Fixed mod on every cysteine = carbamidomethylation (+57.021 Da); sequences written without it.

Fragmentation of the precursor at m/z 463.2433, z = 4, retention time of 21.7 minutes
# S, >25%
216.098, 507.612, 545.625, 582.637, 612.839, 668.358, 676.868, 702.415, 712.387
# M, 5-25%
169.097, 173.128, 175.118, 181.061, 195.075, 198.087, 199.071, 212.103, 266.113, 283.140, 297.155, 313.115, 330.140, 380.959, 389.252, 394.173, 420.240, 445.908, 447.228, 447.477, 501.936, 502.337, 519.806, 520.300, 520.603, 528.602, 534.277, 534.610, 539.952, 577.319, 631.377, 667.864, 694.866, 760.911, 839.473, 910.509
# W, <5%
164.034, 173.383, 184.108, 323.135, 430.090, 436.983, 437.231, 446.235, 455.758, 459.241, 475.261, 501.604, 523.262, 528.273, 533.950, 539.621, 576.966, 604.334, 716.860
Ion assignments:
| m/z | ion |
|---|---|
| 175.12 | y1 |
| 389.25 | y3 |
| 502.34 | y4 |
| 631.38 | y5 |
| 702.42 | y6 |
| 839.47 | y7 |
| 420.24 | y7++ |
| 910.51 | y8 |
| 455.76 | y8++ |
| 519.81 | y9++ |
| 577.32 | y10++ |
| 612.84 | y11++ |
| 676.87 | y12++ |
| 712.39 | y13++ |
| 475.26 | y13+++ |
| 760.91 | y14++ |
| 507.61 | y14+++ |
| 380.96 | y14++++ |
| 545.63 | y15+++ |
| 216.10 | b2 |
| 330.14 | b3 |
| 667.86 | y12-H2O++ |
| 668.36 | y12-NH3++ |
| 198.09 | b2-H2O |
| 199.07 | b2-NH3 |
| 313.12 | b3-NH3 |
| 169.10 | int. PA |
| 184.11 | int. NP-CO |
| 212.10 | int. NP |
| 283.14 | int. NPA |
| 297.16 | int. PAQ |
Possible identities:
* SQNPAQADKAHAEITLR [99%]
Cleavages seen: 14 of 16
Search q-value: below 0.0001
Species: Ferrimicrobium acidiphilum
Observed mass: 1848.944 Da
Residues the ladder does not order: S1-Q2, T15-L16

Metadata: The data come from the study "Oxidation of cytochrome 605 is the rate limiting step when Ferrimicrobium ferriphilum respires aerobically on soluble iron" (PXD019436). Species: Ferrimicrobium acidiphilum DSM 19497. Proteolysis: trypsin. MS/MS on Orbitrap Fusion, fragmentation by HCD.